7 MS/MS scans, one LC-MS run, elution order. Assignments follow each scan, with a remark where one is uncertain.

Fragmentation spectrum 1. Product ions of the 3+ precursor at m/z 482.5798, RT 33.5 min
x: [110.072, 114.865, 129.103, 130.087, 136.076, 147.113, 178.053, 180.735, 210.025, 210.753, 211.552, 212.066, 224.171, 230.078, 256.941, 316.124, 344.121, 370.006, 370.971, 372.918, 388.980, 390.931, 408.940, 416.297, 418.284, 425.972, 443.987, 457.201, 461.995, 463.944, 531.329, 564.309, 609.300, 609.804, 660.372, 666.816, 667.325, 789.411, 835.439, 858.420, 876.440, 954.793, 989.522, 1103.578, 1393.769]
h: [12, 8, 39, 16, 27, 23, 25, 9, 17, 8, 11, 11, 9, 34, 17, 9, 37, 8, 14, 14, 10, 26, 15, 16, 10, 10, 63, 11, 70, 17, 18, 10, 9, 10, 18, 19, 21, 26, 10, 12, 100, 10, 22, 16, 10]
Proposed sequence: INN(deam)NLSEEDRLK [0.50]; else IN(deam)NNLSEEDRLK [0.30]; else INNN(deam)LSEEDRLK [0.20]
Marked peaks for the first candidate: 147.113 y1; 416.297 y3; 531.329 y4; 660.372 y5; 789.411 y6; 876.440 y7; 989.522 y8; 1103.578 y9; 609.804 y10++; 666.816 y11++; 457.201 b4; 129.103 y1-H2O; 130.087 y1-NH3; 858.420 y7-H2O; 344.121 internal NN(deam)N

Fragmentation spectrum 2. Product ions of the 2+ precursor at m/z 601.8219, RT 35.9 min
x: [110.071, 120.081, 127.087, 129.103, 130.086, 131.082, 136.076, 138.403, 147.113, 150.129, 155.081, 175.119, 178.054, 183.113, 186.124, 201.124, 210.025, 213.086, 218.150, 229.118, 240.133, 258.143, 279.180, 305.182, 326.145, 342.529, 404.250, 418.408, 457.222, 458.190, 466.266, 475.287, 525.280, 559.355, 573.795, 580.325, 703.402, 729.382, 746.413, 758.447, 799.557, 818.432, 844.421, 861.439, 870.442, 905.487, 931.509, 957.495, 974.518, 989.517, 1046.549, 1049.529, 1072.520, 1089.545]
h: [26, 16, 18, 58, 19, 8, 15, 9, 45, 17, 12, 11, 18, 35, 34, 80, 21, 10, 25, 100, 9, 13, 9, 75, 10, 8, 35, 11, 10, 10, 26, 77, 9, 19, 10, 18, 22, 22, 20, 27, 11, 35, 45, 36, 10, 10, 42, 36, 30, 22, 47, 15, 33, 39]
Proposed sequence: IDLDNR(cit)AVSAK [0.99]
Marked peaks: 147.113 y1; 218.150 y2; 305.182 y3; 404.250 y4; 475.287 y5; 746.413 y7; 861.439 y8; 974.518 y9; 1089.545 y10; 229.118 b2; 457.222 b4; 129.103 y1-H2O; 130.086 y1-NH3; 729.382 y7-NH3; 844.421 y8-NH3; 957.495 y9-NH3; 1072.520 y10-NH3; 201.124 a2; 240.133 internal AVS-H2O; 258.143 internal AVS; 458.190 internal DLDN

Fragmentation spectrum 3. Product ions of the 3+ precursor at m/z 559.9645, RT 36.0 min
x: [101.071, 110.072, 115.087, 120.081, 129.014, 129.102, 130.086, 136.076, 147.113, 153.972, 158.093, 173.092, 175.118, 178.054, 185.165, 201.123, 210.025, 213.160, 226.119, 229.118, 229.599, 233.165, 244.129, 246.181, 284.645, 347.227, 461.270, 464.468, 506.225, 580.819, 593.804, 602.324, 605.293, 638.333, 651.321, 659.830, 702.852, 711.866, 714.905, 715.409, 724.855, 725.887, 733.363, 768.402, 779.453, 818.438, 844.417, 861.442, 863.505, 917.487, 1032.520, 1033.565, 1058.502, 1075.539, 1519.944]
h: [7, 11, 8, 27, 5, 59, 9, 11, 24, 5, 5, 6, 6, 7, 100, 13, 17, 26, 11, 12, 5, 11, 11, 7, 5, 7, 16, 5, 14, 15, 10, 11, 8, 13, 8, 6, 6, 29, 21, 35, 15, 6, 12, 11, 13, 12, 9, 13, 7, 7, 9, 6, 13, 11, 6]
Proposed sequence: VLFDKDVNER(cit)NTVK [0.80]; else VLFDKDVNERN(deam)TVK [0.15]
Marked peaks for the first candidate: 147.113 y1; 246.181 y2; 347.227 y3; 461.270 y4; 861.442 y7; 1075.539 y9; 602.324 y10++; 659.830 y11++; 733.363 y12++; 213.160 b2; 129.102 y1-H2O; 130.086 y1-NH3; 844.417 y7-NH3; 1058.502 y9-NH3; 593.804 y10-NH3++; 651.321 y11-NH3++; 724.855 y12-NH3++; 185.165 a2; 201.123 internal TV; 244.129 internal DK; 506.225 internal FDKD; 120.081 imm F

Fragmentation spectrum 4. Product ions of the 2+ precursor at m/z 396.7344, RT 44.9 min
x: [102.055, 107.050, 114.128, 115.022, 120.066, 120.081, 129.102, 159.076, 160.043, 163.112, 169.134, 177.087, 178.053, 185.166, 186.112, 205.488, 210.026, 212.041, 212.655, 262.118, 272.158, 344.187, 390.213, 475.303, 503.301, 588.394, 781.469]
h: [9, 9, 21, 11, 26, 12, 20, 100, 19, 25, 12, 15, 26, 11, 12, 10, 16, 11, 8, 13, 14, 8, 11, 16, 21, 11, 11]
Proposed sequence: KFNILGT [0.95]
Marked peaks: 120.066 y1; 177.087 y2; 390.213 b3; 503.301 b4; 102.055 y1-H2O; 159.076 y2-H2O; 272.158 y3-H2O; 475.303 a4; 262.118 internal FN; 120.081 imm F

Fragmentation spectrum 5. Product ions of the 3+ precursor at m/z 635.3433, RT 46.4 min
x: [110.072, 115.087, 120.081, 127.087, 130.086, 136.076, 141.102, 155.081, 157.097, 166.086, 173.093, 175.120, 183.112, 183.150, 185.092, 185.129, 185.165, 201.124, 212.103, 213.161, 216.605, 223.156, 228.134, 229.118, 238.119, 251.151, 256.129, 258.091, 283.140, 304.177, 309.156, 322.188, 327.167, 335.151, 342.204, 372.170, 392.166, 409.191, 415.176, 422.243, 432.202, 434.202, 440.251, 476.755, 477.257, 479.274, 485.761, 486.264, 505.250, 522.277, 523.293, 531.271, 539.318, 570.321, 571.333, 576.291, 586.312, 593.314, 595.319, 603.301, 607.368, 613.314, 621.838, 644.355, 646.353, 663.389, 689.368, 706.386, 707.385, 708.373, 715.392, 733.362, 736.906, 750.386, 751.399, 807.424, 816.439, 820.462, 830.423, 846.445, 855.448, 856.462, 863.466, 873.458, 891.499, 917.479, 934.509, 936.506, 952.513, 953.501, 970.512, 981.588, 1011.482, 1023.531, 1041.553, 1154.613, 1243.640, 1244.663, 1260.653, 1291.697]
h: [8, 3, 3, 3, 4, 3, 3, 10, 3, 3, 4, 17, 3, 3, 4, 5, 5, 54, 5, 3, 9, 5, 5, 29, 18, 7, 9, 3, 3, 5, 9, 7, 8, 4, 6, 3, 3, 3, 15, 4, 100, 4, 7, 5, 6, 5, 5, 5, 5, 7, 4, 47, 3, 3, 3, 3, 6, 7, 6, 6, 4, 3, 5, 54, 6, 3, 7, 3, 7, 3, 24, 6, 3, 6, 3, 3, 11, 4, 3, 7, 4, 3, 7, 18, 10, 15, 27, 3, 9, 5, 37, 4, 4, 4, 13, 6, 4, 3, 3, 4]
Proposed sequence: DLINR(cit)HIAPGTALVPC(cam)R [0.98]
Marked peaks: 175.120 y1; 335.151 y2; 432.202 y3; 216.605 y3++; 531.271 y4; 644.355 y5; 715.392 y6; 816.439 y7; 873.458 y8; 970.512 y9; 485.761 y9++; 1041.553 y10; 1291.697 y12; 646.353 y12++; 229.118 b2; 342.204 b3; 750.386 b6; 863.466 b7; 934.509 b8; 595.319 b11++; 1260.653 b12; 736.906 b14++; 415.176 y3-NH3; 855.448 y8-H2O; 952.513 y9-H2O; 953.501 y9-NH3; 476.755 y9-H2O++; 1023.531 y10-H2O; 733.362 b6-NH3; 846.445 b7-NH3; 917.479 b8-NH3; 586.312 b11-H2O++; 1243.640 b12-NH3; 621.838 b12-H2O++; 856.462 b16-H2O++; 201.124 a2; 127.087 internal PG-CO; 155.081 internal PG; 173.093 internal TA; 185.129 internal IA; 185.165 internal LV-CO; 213.161 internal LV; 223.156 internal HI-CO; 228.134 internal IN; 238.119 internal PGT-H2O; 251.151 internal HI; 256.129 internal PGT; 258.091 internal PC(cam); 322.188 internal HIA; 327.167 internal APGT; 409.191 internal NR(cit)H; 440.251 internal PGTAL; 479.274 internal R(cit)HIA; 522.277 internal INR(cit)H; 539.318 internal PGTALV; 110.072 imm H; 477.257 y9-H2O++ isotope; 486.264 y9++ isotope

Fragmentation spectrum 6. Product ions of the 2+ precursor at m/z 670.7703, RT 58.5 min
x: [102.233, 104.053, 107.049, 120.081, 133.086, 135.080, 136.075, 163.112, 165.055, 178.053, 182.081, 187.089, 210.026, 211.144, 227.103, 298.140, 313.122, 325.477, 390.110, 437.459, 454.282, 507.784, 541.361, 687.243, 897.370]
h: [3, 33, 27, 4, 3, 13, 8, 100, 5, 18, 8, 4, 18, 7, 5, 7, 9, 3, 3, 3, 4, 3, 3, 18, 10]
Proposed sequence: NC(cam)DPEAPLMMY [0.99]
Marked peaks: 182.081 y1; 313.122 y2; 390.110 b3; 687.243 b6; 897.370 b8; 298.140 internal PEA; 104.053 imm M; 136.075 imm Y

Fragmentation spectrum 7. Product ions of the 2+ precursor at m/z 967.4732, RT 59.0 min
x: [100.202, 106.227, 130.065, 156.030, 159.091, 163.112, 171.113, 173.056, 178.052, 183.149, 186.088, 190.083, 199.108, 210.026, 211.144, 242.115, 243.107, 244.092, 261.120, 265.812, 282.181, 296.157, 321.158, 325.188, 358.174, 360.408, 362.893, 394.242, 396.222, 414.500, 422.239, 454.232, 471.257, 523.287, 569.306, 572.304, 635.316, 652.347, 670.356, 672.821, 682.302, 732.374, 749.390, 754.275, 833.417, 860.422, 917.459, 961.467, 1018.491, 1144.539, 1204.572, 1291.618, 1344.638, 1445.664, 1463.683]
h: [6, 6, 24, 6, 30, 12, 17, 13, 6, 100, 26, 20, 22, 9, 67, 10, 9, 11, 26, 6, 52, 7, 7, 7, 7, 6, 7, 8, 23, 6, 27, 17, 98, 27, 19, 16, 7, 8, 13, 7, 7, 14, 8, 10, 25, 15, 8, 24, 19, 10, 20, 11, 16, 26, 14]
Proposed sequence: TPPAGVFYQGWSATPIANG [0.99]
Marked peaks: 190.083 y2; 261.120 y3; 471.257 y5; 572.304 y6; 199.108 b2; 296.157 b3; 523.287 b6; 670.356 b7; 833.417 b8; 961.467 b9; 1018.491 b10; 1204.572 b11; 1291.618 b12; 1463.683 b14; 173.056 y2-NH3; 243.107 y3-H2O; 244.092 y3-NH3; 454.232 y5-NH3; 652.347 b7-H2O; 1344.638 b13-H2O; 1445.664 b14-H2O; 171.113 a2; 183.149 internal PI-CO; 186.088 internal QG; 211.144 internal PI; 282.181 internal PIA; 325.188 internal PAGV; 396.222 internal PIAN; 422.239 internal PPAGV; 569.306 internal PPAGVF; 635.316 internal PAGVFY; 159.091 imm W

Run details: Proteolysis: trypsin. Spectra were recorded on Q Exactive using HCD fragmentation.